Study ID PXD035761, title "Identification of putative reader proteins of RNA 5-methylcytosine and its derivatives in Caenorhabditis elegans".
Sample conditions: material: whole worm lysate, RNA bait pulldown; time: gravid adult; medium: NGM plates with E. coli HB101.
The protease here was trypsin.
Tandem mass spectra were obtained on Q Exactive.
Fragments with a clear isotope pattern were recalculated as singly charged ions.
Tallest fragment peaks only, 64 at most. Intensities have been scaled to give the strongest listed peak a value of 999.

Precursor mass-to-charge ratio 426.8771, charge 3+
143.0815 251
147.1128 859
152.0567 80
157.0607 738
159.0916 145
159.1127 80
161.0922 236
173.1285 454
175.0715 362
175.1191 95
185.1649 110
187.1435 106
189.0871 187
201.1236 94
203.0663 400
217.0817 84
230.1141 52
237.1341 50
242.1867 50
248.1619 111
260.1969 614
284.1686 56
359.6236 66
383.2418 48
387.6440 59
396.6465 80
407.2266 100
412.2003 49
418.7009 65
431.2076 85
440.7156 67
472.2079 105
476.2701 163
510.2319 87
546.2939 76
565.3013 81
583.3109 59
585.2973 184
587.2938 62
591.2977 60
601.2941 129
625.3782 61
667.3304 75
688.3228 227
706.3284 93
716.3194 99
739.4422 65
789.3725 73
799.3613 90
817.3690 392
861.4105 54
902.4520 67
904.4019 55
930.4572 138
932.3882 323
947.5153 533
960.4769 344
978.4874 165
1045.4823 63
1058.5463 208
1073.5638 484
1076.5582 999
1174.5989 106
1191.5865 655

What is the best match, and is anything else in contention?
SDQ(deam)SRLDSELK
Reliability: confident

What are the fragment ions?
147.1128 [y(1)], 260.1969 [y(2)], 476.2701 [y(4)], 591.2977 [y(5)], 947.5153 [y(8)], 1076.5582 [y(9)], 1191.5865 [y(10)], 203.0663 [b(2)], 688.3228 [b(6)], 242.1867 [y(2)-H2O], 1058.5463 [y(9)-H2O], 587.2938 [y(10)-H2O++], 175.0715 [a(2)], 189.0871 [Q(deam)S-CO internal], 217.0817 [Q(deam)S internal]

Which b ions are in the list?
b2 and b6.

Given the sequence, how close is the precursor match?
Calculation gives m/z 426.8773, hence an error of -0.4 ppm.